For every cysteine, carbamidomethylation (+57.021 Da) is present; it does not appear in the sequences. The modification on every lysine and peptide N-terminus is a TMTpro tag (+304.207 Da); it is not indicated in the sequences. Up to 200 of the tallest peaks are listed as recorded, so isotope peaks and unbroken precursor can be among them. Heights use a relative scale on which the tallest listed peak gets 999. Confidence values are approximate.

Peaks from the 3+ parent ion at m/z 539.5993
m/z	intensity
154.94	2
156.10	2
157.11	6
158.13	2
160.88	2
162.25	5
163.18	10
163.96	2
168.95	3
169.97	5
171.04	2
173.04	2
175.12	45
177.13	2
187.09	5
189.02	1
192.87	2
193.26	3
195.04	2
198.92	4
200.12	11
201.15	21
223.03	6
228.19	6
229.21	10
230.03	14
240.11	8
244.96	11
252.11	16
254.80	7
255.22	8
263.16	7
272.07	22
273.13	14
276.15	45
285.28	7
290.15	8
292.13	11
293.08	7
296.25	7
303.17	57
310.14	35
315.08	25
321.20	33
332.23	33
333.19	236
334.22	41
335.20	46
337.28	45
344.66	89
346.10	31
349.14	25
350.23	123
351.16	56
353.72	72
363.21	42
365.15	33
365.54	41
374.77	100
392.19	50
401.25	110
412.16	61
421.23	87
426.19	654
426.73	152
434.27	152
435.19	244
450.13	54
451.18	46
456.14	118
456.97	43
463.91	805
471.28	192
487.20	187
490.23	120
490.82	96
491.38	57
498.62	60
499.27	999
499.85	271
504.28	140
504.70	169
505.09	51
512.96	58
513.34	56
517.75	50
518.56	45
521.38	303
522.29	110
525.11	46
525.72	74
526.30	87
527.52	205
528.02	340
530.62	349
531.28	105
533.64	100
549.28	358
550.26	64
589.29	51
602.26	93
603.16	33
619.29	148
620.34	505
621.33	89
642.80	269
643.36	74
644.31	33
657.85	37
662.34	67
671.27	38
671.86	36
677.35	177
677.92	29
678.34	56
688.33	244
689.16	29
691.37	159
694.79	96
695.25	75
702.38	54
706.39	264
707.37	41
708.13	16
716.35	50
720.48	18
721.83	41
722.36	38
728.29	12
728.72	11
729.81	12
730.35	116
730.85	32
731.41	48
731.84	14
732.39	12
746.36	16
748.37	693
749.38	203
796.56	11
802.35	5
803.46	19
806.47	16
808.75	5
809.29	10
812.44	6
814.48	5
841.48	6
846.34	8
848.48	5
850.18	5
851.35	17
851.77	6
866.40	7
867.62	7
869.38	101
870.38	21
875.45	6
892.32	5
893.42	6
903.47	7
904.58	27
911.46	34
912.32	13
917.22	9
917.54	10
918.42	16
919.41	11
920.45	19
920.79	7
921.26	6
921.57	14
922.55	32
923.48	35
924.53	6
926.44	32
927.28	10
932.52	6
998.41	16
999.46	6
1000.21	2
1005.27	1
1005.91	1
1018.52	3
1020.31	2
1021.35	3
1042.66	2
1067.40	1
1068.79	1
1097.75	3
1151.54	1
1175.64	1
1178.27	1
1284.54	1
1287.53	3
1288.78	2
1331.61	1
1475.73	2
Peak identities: 175.12 y1 +R, 276.15 y2 +T, 333.19 y3 +G, 434.27 y4 +T, 549.28 y5 +D, 620.34 y6 +A, 691.37 y7 +A, 346.10 y7 2+, 748.37 y8 +G, 374.77 y8 2+, 911.46 y9 +Y, 456.14 y9 2+, 499.85 y10 2+ +S, 706.39 b4, 869.38 b5 +Y, 435.19 b5 2+, 926.44 b6 +G, 463.91 b6 2+, 499.27 b7 2+ +A, 642.80 b10 2+ +ADT, 721.83 b12 2+ +GT, 531.28 y5-H2O, 730.35 y8-H2O, 688.33 b4-H2O, 490.23 b7-H2O 2+, 662.34 b11-H2O 2+, 602.26 b3-NH3 or y6-H2O, 619.29 b3 or y12-H2O 2+, 533.64 precursor-H2O 3+, 550.26 y5 iso1, 621.33 y6 iso1, 689.16 b4-H2O iso1, 707.37 b4 iso1, 749.38 y8 iso1, 870.38 b5 iso1, 912.32 y9 iso1, 927.28 b6 iso1
Interpretation: GEQSYGAADTGTR [high, 99%]
PTMs: only the fixed ones
Chemical formula: C60[13C]7H106N18[15N]2O26
Theoretical neutral mass: 1615.7763 Da
Taxon: Streptomyces formicae
Precursor neutral mass: 1615.776 Da

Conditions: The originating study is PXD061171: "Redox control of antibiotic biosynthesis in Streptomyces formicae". The sample was sourced from Streptomyces formicae. Protease for the digest: trypsin. Fragment spectra were generated by CID and measured on Orbitrap Eclipse. Fragment tolerance: 0.5 m/z.